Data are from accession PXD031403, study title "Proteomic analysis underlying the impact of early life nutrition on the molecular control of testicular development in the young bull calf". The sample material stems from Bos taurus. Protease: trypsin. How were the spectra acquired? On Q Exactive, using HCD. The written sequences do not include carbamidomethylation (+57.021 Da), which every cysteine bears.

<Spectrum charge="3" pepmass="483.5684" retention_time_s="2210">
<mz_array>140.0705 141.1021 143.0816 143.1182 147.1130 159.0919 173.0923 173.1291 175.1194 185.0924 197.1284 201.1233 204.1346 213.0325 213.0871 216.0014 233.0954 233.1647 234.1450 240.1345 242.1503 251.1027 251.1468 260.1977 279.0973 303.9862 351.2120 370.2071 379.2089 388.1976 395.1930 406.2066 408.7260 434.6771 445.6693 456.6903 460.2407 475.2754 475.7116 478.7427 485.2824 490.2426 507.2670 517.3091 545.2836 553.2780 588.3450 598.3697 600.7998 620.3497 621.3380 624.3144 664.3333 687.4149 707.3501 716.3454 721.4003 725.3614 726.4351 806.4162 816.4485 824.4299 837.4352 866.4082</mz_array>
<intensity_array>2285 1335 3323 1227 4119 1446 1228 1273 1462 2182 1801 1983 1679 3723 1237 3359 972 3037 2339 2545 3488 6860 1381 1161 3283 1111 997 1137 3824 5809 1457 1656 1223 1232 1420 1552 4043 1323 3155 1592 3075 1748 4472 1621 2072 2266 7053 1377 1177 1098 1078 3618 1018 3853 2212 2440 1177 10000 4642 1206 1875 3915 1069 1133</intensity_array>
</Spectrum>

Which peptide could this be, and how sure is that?
- ETESWDIKPESK: 99%

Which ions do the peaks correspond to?
147.1130 y1
234.1450 y2
460.2407 y4
351.2120 y6++
816.4485 y7
408.7260 y7++
545.2836 y9++
173.0923 y3-H2O++
600.7998 y10-H2O++
213.0871 b2-H2O
159.0919 imm W
Apparently also in the isolation window: EDTIQGFR (2+), giving y1 175.1194, y3 379.2089, y4 507.2670, y5 620.3497, y6 721.4003